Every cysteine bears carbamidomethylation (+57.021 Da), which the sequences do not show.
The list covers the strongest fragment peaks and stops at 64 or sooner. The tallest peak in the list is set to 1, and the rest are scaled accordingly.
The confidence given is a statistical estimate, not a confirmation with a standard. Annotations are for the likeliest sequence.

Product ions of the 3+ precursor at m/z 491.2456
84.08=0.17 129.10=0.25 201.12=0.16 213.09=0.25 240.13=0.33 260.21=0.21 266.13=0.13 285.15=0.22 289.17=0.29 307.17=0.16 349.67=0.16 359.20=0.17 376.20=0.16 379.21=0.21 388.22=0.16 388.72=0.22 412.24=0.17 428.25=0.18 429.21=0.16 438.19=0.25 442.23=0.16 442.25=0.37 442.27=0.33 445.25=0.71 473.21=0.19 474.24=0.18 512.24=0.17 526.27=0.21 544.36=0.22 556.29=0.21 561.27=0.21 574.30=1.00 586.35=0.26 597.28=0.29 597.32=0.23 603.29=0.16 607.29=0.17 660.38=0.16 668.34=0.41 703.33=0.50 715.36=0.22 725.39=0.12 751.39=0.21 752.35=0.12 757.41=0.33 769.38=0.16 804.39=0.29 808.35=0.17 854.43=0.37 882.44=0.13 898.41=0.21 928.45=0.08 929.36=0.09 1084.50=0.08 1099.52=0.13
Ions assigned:
574.30 → y5
445.25 → y4
703.33 → y6
668.34 → b8
240.13 → b2-H2O
289.17 → y2
804.39 → y7
526.27 → b6
556.29 → y5-H2O
898.41 → b10
429.21 → y8-H2O++
769.38 → b9
1099.52 → y12-H2O
752.35 → b9-NH3
928.45 → y9-H2O
1084.50 → b12
Putative peptide: KEPGGGAATEEGVNR
Posterior probability: 99%
Other possibilities: none in contention
Formula: C59H98N20O24
Precursor error: +5.9 ppm
Backbone bonds with an ion: 7 of 14
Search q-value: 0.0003
Protein: Serine/threonine-protein kinase greatwall (MASTL, Q96GX5)
Protein positions: 9-23
Species: Homo sapiens
Measured neutral mass: 1470.715 Da
Order not fixed by the main ion series: K1-G6, N14-R15

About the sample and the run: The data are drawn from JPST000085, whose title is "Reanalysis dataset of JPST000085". The sample analysed here came from Homo sapiens. Recorded for this sample: strain: 585A1 induced pluripotent stem cell line; material: cells. Protease used: trypsin. Which instrument? TripleTOF 5600.